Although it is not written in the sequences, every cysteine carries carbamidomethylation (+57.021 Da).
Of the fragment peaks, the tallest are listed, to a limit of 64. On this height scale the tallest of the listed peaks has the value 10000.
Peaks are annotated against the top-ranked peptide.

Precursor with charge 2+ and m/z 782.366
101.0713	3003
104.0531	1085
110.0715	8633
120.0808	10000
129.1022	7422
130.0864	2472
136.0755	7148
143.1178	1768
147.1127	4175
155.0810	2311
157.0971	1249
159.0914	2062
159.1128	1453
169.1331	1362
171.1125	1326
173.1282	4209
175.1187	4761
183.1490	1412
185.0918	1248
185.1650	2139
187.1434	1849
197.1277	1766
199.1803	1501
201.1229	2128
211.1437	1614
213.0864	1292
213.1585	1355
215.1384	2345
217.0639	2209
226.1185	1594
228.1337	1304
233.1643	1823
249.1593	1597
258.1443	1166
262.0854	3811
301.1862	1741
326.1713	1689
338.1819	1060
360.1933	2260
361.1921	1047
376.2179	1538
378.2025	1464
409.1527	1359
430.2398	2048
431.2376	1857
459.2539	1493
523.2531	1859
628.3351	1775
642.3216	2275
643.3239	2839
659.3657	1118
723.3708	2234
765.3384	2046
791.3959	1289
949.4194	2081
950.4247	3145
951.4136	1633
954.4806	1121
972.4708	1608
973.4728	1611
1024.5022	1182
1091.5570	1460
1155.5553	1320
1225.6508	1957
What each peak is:
y1	147.1127
y3	376.2179
y4	523.2531
y6	723.3708
y10	1155.5553
b2	262.0854
b3	409.1527
y1-H2O	129.1022
y1-NH3	130.0864
y2-NH3	258.1443
y4-CH4SO	459.2539
y6-CH4SO	659.3657
imm. Q	101.0713
imm. M	104.0531
imm. F	120.0808
Candidate: M(ox)NFGDFLTVM(ox)TQK, 0.99
Mods: oxidation on M1 and oxidation on M10 | Elemental formula: C68H106N16O22S2 | Theoretical neutral mass: 1562.7109 Da | Bond coverage: 6 of 12 | Protein: Centrin-2 (CETN2, P41208) | Taxon: Homo sapiens | Observed mass: 1562.717 Da

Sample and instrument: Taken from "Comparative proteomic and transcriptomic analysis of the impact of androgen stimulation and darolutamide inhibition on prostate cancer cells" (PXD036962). Organism(s): Homo sapiens. VCaP cells lysed in 5% SDS, trypsin digestion (S-trap), high-pH reverse phase fractionation into 6 fractions, 2 h nanoLC-MS/MS on Q Exactive Plus, label-free quantification with MaxQuant. Sample details: strain: VCaP; material: prostate cancer cell line. Proteins were subjected to digestion with trypsin. Instrument = Q Exactive Plus; fragmentation = HCD.